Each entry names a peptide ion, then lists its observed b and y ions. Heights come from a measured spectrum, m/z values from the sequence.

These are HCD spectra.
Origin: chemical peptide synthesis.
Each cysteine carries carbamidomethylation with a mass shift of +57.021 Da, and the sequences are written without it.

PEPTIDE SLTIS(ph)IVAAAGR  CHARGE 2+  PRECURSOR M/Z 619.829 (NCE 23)
175.119	6	y1
201.123	35	b2
232.140	33	y2
302.171	42	b3
303.178	41	y3
374.215	42	y4
415.255	11	b4
445.252	83	y5
469.247	21	y9(2+)
519.771	98	y10(2+)
544.320	91	y6
576.313	4	y11(2+)
657.404	21	y7
695.338	7	b6
794.406	10	b7
824.403	100	y8
865.443	5	b8
936.480	8	b9
937.487	29	y9
1007.517	7	b10
1038.534	30	y10

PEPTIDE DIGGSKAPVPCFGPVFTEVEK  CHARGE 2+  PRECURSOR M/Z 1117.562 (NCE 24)
147.113	4	y1
276.155	11	y2
343.161	3	b4
375.224	6	y3
430.193	11	b5
504.266	6	y4
558.288	24	b6
605.314	8	y5
629.325	100	b7
705.342	4	y12(2+)
726.378	5	b8
752.383	10	y6
825.446	99	b9
838.921	4	y15(2+)
902.969	13	y16(2+)
930.453	5	b18(2+)
946.485	7	y17(2+)
948.504	8	y8
974.995	4	y18(2+)
979.988	6	b19(2+)
1003.506	26	y19(2+)
1005.525	16	y9
1044.509	5	b20(2+)
1060.048	33	y20(2+)
1152.594	5	y10
1229.598	10	b12
1286.620	5	b13
1409.677	92	y12
1482.741	5	b15
1508.745	4	y13
1605.798	70	y14
1676.835	28	y15
1730.857	4	b17
1859.900	4	b18

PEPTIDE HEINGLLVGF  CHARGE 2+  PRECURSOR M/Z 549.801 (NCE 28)
166.086	42	y1
223.108	64	y2
267.109	2	b2
322.176	18	y3
332.674	12	b6(2+)
380.193	3	b3
389.216	20	b7(2+)
435.260	2	y4
438.751	6	b8(2+)
467.261	2	b9(2+)
494.236	2	b4
551.257	10	b5
664.341	55	b6
777.425	100	b7
876.494	32	b8
933.515	12	b9

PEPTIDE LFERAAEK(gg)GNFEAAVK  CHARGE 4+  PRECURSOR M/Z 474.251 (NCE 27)
147.113	39	y1
159.113	2	y3(2+)
194.631	1	y4(2+)
246.181	21	y2
261.160	20	b2
309.174	1	b5(2+)
317.218	19	y3
332.687	9	y6(2+)
344.692	1	b6(2+)
388.255	73	y4
389.708	2	y7(2+)
390.202	2	b3
409.214	2	b7(2+)
410.879	1	b10(3+)
450.233	1	y12(3+)
459.902	2	b11(3+)
502.916	2	b12(3+)
517.298	56	y5
530.283	5	b8(2+)
539.288	27	y9(2+)
545.281	53	y14(3+)
550.274	9	b14(3+)
558.793	5	b9(2+)
583.297	3	b15(3+)
594.304	100	y15(3+)
603.809	4	y10(2+)
617.341	4	b5
664.366	47	y6
689.349	6	b11(2+)
752.897	4	y13(2+)
753.870	2	b12(2+)
778.409	16	y7
789.389	4	b13(2+)
817.420	16	b7
824.908	2	b14(2+)
835.431	38	y8
1077.569	1	y9
1116.580	1	b9

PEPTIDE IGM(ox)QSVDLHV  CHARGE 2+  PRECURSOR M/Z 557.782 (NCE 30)
118.086	19	y1
171.113	37	b2
255.145	72	y2
318.148	43	b3
368.229	60	y3
446.207	13	b4
472.729	86	y8(2+)
483.256	51	y4
499.242	24	b9(2+)
501.240	17	y9(2+)
582.325	35	y5
669.357	100	y6
747.334	18	b7
797.415	75	y7
944.451	11	y8
1001.472	84	y9

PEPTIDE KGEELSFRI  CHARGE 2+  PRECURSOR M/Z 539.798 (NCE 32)
132.102	5	y1
186.124	5	b2
288.203	2	y2
315.166	4	b3
435.271	5	y3
444.209	4	b4
474.251	8	b8(2+)
522.303	25	y4
557.293	4	b5
635.388	21	y5
644.325	1	b6
764.430	21	y6
791.393	2	b7
893.473	22	y7
950.494	100	y8

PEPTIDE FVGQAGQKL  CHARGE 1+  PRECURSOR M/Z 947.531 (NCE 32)
247.144	43	b2
260.197	54	y2
304.166	11	b3
388.255	14	y3
432.224	40	b4
445.277	64	y4
503.261	48	b5
516.314	82	y5
560.283	22	b6
644.373	10	y6
688.341	33	b7
701.394	100	y7
800.462	13	y8
816.436	14	b8

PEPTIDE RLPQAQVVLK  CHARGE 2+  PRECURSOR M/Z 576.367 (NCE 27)
147.113	82	y1
260.197	97	y2
270.192	9	b2
283.674	6	b5(2+)
347.703	36	b6(2+)
359.265	28	y3
397.238	83	b7(2+)
441.774	4	y8(2+)
446.772	48	b8(2+)
458.334	8	y4
495.304	9	b4
503.314	13	b9(2+)
566.341	8	b5
586.392	2	y5
657.429	3	y6
694.399	40	b6
793.468	65	b7
882.541	8	y8
892.536	100	b8
995.625	4	y9
1005.620	56	b9

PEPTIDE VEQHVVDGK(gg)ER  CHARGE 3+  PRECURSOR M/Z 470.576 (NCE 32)
175.119	13	y1
229.118	19	b2
247.622	5	b4(2+)
273.653	9	y3(2+)
297.156	6	b5(2+)
304.162	15	y2
357.177	4	b3
494.236	43	b4
527.275	50	y8(2+)
546.299	10	y3
553.783	8	b9(2+)
591.305	8	y9(2+)
593.304	28	b5
603.321	71	y4
618.304	10	b10(2+)
655.826	33	y10(2+)
692.373	4	b6
718.348	92	y5
807.400	6	b7
817.416	100	y6
916.485	55	y7
1053.544	14	y8

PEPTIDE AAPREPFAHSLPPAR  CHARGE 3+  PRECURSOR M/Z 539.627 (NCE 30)
143.081	5	b2
175.119	12	y1
220.634	4	y4(2+)
311.669	1	b6(2+)
343.209	5	y3
389.222	24	y7(2+)
396.235	2	b4
440.262	100	y4
489.251	31	b9(2+)
525.278	12	b5
532.767	60	b10(2+)
546.801	9	y10(2+)
553.346	34	y5
589.309	15	b11(2+)
637.836	9	b12(2+)
640.378	84	y6
737.899	21	y13(2+)
769.399	16	b7
777.437	13	y7
840.436	62	b8
848.474	2	y8